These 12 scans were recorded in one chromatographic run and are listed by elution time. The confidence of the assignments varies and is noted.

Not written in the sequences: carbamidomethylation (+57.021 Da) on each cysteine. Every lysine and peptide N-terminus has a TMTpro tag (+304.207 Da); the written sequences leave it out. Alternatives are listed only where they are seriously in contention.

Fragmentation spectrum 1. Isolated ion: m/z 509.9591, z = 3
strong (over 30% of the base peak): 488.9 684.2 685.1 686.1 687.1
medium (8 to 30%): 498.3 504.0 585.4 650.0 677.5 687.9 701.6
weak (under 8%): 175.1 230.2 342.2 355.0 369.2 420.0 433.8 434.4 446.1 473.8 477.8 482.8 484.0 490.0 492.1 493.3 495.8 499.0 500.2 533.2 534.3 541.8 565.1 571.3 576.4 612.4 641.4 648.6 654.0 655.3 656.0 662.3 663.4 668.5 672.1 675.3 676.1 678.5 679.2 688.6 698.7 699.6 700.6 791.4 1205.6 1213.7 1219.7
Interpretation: KEESSPSR (high, 99%)
Identified fragments: b1++ 369.2, b2++ 433.8, b3++ 498.3, parent-H2O+++ 504.0, y5 533.2, y5 iso1 534.3, b4++ 541.8, b5-H2O++ 576.4, b5++ 585.4, y6 662.3, y6 iso1 663.4, b7-H2O++ 668.5, b7++ 677.5, y7 791.4

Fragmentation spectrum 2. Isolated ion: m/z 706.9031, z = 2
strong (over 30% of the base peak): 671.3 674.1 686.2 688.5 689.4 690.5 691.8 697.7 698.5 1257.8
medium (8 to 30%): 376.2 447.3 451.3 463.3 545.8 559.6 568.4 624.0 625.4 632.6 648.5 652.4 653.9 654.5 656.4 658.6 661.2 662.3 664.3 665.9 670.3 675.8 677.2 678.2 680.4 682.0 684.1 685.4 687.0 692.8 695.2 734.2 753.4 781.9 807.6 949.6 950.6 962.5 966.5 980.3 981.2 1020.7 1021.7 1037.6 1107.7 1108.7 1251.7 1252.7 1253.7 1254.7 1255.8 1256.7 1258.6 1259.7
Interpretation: AASANNEK (medium, 80%)
Identified fragments: b1 376.2, b2 447.3, y1 451.3, parent-H2O++ 697.7, b7 962.5, y6 966.5, y7 1037.6

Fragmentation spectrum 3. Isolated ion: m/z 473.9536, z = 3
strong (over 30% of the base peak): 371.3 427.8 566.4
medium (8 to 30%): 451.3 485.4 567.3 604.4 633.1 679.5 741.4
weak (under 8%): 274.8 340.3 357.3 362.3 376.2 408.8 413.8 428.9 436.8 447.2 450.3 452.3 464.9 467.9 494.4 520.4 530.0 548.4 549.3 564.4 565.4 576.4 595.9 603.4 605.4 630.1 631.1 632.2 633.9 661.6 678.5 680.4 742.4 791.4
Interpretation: FAAFIDK (high, 99%)
Identified fragments: y3++ 340.3, b4++ 371.3, y4++ 413.8, b5++ 427.8, y1 451.3, b1 452.3, y2 566.4, y2 iso1 567.3, y3 679.5, y3 iso1 680.4, b4 741.4, b4 iso1 742.4

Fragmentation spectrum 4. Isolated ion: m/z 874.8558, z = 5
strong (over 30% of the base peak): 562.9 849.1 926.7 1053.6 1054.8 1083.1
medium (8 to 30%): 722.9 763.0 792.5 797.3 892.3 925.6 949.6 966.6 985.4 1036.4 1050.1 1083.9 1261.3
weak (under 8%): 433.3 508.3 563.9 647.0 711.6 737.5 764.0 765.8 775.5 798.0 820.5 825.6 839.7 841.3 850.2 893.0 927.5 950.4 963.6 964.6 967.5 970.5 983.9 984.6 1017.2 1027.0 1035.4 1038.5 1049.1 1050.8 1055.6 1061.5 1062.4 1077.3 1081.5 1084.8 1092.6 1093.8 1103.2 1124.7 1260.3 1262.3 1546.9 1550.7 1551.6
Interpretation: QGSKDPAEGDGAQPEETPRDGDKPEETQGK (high, 99%)
Identified fragments: y2 508.3, b5++ 562.9, b7++ 647.0, y4 737.5, y8++ 763.0, b10++ 797.3, y9++ 820.5, y10++ 849.1, b20+++ 892.3, b13++ 925.6, y20+++ 926.7, b22+++ 949.6, b15++ 1038.5, y25+++ 1083.1, y7 1092.6, b16++ 1103.2, b5 1124.7, y17++ 1261.3

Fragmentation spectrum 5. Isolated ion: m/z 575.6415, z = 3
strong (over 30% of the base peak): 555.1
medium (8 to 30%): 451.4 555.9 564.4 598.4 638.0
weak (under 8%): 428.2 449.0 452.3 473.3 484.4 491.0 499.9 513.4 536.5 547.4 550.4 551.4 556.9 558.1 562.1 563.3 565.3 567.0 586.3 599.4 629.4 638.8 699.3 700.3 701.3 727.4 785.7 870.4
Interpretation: GSSYGNQEFK (fairly high, 90%)
Identified fragments: y1 451.4, y1 iso1 452.3, b7++ 499.9, b8-H2O++ 555.1, b8++ 564.4, y2 598.4, y2 iso1 599.4, b9++ 638.0, y3 727.4

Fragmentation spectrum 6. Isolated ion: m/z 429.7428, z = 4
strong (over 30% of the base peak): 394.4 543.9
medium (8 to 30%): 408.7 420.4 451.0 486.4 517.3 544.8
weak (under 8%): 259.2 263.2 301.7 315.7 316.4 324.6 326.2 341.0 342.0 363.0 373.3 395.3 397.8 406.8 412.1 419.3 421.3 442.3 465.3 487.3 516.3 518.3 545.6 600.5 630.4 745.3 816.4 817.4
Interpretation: DPLDALPVHHAAR (high, 99%)
Identified fragments: y7++ 394.4, b5++ 408.7, b1 420.4, b1 iso1 421.3, y8++ 451.0, b6++ 465.3, y9++ 486.4, b2 517.3, b2 iso1 518.3, y10++ 543.9, b3 630.4, b4 745.3, b5 816.4, b5 iso1 817.4

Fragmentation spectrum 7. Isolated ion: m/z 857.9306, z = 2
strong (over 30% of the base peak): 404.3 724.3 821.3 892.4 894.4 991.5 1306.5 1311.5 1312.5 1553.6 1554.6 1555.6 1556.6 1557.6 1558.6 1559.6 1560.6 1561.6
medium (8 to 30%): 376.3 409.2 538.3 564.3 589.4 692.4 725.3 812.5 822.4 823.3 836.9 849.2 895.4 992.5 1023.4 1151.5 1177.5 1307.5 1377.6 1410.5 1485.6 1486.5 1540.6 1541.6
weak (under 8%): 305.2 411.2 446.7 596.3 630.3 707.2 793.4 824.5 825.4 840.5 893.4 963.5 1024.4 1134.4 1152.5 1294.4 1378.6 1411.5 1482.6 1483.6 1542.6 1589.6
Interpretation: VCQEAVWEAYR (high, 99%)
Identified fragments: a1 376.3, b1 404.3, y3 409.2, y4 538.3, b2 564.3, b3 692.4, y5-NH3 707.2, y5 724.3, y5 iso1 725.3, a4 793.4, b4 821.3, b4 iso1 822.4, y6 823.3, y6 iso1 824.5, parent-H2O++ 849.2, b5 892.4, b5 iso1 893.4, y7 894.4, y7 iso1 895.4, a6 963.5, b6 991.5, b6 iso1 992.5, y8 1023.4, y8 iso1 1024.4, y9-NH3 1134.4, y9 1151.5, y9 iso1 1152.5, b7 1177.5, y10-NH3 1294.4, b8 1306.5, b8 iso1 1307.5, y10 1311.5, y10 iso1 1312.5, b9 1377.6, b9 iso1 1378.6, b10 1540.6, b10 iso1 1541.6

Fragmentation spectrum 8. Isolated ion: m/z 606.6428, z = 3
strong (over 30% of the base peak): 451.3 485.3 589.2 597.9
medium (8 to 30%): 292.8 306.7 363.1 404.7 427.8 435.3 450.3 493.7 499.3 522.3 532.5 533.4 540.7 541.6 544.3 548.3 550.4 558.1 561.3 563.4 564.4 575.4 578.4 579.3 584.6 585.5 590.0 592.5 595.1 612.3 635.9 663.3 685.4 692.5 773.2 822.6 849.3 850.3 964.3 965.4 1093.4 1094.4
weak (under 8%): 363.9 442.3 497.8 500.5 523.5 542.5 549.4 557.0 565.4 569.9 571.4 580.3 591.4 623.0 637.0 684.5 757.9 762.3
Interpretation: HGIIEDWDLMER (high, 99%)
Identified fragments: b3++ 306.7, b4++ 363.1, b5++ 427.8, y3 435.3, b1 442.3, b6++ 485.3, b2 499.3, b2 iso1 500.5, y4 548.3, b7++ 578.4, b3 612.3, b8++ 635.9, y5 663.3, b9++ 692.5, b10++ 757.9, b11++ 822.6, y6 849.3, y6 iso1 850.3, y7 964.3, y7 iso1 965.4, y8 1093.4, y8 iso1 1094.4

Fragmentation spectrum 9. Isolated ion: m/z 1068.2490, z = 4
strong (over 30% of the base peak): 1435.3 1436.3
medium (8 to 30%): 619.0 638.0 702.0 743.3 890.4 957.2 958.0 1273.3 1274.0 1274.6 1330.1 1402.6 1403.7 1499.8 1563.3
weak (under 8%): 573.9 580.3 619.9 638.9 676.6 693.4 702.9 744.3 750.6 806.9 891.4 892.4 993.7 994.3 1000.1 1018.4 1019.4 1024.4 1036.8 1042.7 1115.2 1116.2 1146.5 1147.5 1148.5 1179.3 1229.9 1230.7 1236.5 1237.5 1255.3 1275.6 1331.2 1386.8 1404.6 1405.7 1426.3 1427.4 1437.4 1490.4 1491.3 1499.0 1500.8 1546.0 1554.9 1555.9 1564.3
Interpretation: GSMYM[Oxidation]QQQQPLLSTQDFNMAADIDPQNADVYHHR (fairly high, 85%) or GSM[Oxidation]YMQQQQPLLSTQDFNMAADIDPQNADVYHHR (very low, 5%)
Same sequence; the site is what is uncertain.
Identified fragments, taking the likeliest candidate: b3 580.3, y10++ 619.0, b8++ 638.0, b9++ 702.0, b4 743.3, b4 iso1 744.3, b5 890.4, b5 iso1 891.4, b6 1018.4, b6 iso1 1019.4, y19++ 1115.2, b7 1146.5, b7 iso1 1147.5, y10 1236.5, y10 iso1 1237.5, y22++ 1273.3, b8 or y32+++ 1274.6, b9 1402.6, b10 1499.8, b10 iso1 1500.8

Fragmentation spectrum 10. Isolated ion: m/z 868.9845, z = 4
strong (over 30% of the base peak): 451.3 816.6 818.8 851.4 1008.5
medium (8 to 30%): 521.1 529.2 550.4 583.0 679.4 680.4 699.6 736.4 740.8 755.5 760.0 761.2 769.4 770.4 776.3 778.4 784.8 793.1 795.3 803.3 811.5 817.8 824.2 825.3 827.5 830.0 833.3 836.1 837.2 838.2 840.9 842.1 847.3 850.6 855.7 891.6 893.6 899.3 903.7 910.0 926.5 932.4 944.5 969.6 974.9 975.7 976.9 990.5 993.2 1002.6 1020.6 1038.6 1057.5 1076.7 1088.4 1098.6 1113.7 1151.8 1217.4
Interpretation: QNQPTAIIQVEDQNTGAIENIIVEVK (fairly high, 90%)
Identified fragments: y1 451.3, y2 550.4, y3 679.4, y4 778.4, y5 891.6, b6-H2O 926.5, b6 944.5, b15++ 993.2, y16++ 1038.6, b7 or b17++ 1057.5, b18++ 1113.7

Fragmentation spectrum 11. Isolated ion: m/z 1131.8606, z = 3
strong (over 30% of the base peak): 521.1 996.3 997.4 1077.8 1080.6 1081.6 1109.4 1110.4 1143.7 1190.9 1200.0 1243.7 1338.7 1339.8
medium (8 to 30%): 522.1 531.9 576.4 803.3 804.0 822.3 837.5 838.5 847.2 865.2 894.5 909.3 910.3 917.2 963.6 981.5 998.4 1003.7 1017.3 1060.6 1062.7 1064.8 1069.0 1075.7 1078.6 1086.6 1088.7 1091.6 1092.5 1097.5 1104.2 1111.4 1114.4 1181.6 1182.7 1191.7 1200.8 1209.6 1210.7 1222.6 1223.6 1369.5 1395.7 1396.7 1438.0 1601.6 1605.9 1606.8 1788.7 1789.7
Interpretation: GTLGGFGSVEEGPLSTGSSFILSSDDDDDDI (high, 99%)
Identified fragments: b3 576.4, y7 822.3, b6 837.5, b6 iso1 838.5, b15++ 847.2, b7 894.5, y8 909.3, y8 iso1 910.3, b17-H2O++ 917.2, b8-H2O 963.6, b8 981.5, y9 996.3, y9 iso1 997.4, b9-H2O 1062.7, b20-H2O++ 1077.8, b9 1080.6, b9 iso1 1081.6, b20++ 1086.6, y10 1109.4, y10 iso1 1110.4, a10 1181.6, b22-H2O++ 1190.9, b22++ 1200.0, b10 1209.6, y11 1222.6, y11 iso1 1223.6, b11 1338.7, b11 iso1 1339.8, y12 1369.5, b12 1395.7, b12 iso1 1396.7, b14 1605.9, b14 iso1 1606.8, y17 1788.7

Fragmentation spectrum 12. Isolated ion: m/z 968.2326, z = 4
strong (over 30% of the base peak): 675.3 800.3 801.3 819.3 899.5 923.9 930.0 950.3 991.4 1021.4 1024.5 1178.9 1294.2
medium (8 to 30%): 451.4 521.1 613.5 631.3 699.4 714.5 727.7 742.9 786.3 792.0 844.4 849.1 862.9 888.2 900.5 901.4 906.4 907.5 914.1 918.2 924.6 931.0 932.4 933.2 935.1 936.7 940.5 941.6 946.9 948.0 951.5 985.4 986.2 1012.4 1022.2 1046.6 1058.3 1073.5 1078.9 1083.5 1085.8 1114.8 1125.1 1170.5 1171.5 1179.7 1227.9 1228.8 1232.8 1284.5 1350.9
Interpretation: KM[Oxidation]DLIDLEDETIDAEVMNSLAVTM[Oxidation]DDFR (high, 98%)
Identified fragments: b5++ 613.5, y5 699.4, b7++ 727.7, b8++ 792.0, y6 800.3, y6 iso1 801.3, y7 899.5, y7 iso1 900.5, b10++ 914.1, b12++ 1021.4, y9 1083.5, y10 1170.5, y10 iso1 1171.5, b15++ 1178.9, y11 1284.5, b18++ 1350.9

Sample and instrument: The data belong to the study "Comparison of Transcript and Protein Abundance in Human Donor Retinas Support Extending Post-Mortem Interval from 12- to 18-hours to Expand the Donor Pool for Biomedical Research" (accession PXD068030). Organism: Homo sapiens. The sample: material: retina (macular punch inferior to fovea); mixed in multiplex: post-mortem interval 12 h and 18 h, 7 donors; fraction: high pH fraction 22% acetonitrile. Proteolysis: trypsin. Recorded with CID fragmentation (instrument: Orbitrap Eclipse). MS2 resolution: low (0.5 m/z tolerance).